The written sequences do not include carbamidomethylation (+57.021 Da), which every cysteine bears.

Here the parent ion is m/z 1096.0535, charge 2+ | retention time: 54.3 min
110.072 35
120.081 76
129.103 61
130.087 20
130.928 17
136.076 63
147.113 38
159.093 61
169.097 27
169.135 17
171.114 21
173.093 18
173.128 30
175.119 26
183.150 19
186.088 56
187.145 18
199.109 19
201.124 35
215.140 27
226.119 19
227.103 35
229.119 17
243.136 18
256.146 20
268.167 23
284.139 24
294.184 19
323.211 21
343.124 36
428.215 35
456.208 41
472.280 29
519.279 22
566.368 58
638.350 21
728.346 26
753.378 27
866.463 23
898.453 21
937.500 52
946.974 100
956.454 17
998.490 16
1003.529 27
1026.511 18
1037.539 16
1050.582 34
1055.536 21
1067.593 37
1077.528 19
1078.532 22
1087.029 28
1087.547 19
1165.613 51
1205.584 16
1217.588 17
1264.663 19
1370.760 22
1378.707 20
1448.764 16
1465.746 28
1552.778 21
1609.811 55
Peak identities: 147.11 is y(1) +K, 294.18 is y(2) +F, 638.35 is y(6), 753.38 is y(7) +D, 866.46 is y(8) +I, 937.50 is y(9) +A, 1050.58 is y(10) +I, 1165.61 is y(11) +D, 1264.66 is y(12) +V, 1378.71 is y(13) +N, 1465.75 is y(14) +S, 1552.78 is y(15) +S, 1609.81 is y(16) +G, 898.45 is y(17)²⁺ +W, 946.97 is y(18)²⁺ +P, 1003.53 is y(19)²⁺ +L, 186.09 is b(2) +AN, 1026.51 is b(10), 129.10 is y(1)-H2O, 130.09 is y(1)-NH3, 1087.55 is p-NH3²⁺, 201.12 is int. DI-CO, 229.12 is int. DI, 256.15 is int. PW-CO, 284.14 is int. PW, 120.08 is imm F, 159.09 is imm W
Best hit: ANLPWGSSNVDIAIDSTGVFK
Certainty: 0.99
Theoretical neutral mass: 2190.0957 Da
Matched intensity: 50%
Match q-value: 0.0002
Protein match: Glyceraldehyde-3-phosphate dehydrogenase 3 (TDH3, P00359)
Protein positions: 81-101
Precursor neutral mass: 2190.092 Da
Specificity: one end was not made by the enzyme

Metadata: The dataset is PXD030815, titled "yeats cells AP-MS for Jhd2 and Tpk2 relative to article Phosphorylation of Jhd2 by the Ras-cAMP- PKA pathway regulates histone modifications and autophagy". Sampled organism(s): Saccharomyces cerevisiae. Sample details: material: affinity-purified protein complexes from cell lysate; medium: YPD rich medium; time: grown to OD600 1.0; extract: anti-FLAG or IgG bead affinity purification, on-bead trypsin digest. Proteins were proteolysed with trypsin. Spectra from Q Exactive HF, fragmentation method HCD.